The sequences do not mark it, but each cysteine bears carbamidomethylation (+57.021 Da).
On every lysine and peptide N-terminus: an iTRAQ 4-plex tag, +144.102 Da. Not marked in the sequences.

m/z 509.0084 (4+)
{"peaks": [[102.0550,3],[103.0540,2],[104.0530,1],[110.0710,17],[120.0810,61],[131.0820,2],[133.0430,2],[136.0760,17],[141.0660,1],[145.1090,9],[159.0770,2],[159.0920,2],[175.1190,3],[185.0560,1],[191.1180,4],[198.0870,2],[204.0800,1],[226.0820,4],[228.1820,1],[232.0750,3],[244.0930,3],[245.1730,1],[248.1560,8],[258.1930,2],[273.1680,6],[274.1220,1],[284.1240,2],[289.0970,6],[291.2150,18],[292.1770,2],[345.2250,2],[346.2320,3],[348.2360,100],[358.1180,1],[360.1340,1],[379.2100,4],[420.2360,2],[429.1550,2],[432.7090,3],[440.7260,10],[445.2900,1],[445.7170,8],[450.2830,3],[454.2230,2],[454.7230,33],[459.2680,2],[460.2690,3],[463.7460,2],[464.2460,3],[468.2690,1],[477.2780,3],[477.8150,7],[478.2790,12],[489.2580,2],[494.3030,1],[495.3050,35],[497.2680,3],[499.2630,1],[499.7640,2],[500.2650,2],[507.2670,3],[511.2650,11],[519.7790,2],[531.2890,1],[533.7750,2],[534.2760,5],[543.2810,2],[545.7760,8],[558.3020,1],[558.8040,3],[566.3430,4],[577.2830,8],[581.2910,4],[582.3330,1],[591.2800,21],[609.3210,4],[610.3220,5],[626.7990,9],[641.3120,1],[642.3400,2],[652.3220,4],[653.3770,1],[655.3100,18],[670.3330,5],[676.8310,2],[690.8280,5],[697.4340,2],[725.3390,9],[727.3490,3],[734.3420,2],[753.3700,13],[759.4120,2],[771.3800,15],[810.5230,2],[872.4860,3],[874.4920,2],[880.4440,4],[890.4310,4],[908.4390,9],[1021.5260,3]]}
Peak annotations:
291.22,y1 +K
348.24,y2 +G
495.31,y3 +F
248.16,y3(2+)
566.34,y4 +A
653.38,y5 +S
273.17,b1 +Q
420.24,b2 +F
507.27,b3 +S
670.33,b4 +Y
771.38,b5 +T
908.44,b6 +H
454.72,b6(2+)
1021.53,b7 +I
511.27,b7(2+)
591.28,b8(2+) +C
626.80,b9(2+) +A
655.31,b10(2+) +G
690.83,b11(2+) +A
734.34,b12(2+) +S
478.28,y3-17
489.26,b3-18
652.32,b4-18
753.37,b5-18
890.43,b6-18
445.72,b6-18(2+)
725.34,b12-18(2+)
245.17,a1
642.34,a4
880.44,a6
131.08,int. AS-28
141.07,int. AS-18
159.08,int. AS
204.08,int. CA-28
232.08,int. CA
274.12,int. IC
289.10,int. CAG
360.13,int. CAGA
110.07,immonium H
120.08,immonium F
133.04,immonium C(cam)
136.08,immonium Y
145.11,tag ion
Peptide matches: {"QFSYTHICAGASAFGK": "99%"}
Mods: only the fixed ones
Chemical formula: C86[13C]6H137N23[15N]2O25S
Precursor error: -1.7 ppm
Share of listed intensity explained: 76%
Bonds covered: 15 of 15
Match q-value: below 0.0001
Species: Mus musculus
Neutral mass: 2032.004 Da
Residues the ladder does not order: none

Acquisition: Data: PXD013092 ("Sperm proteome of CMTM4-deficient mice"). The specimen is from Mus musculus. Recorded for this sample: material: sperm; itraq mix: Cmtm4 knockout and wild type. Peptides were produced with trypsin as the protease. Data acquired on Q Exactive.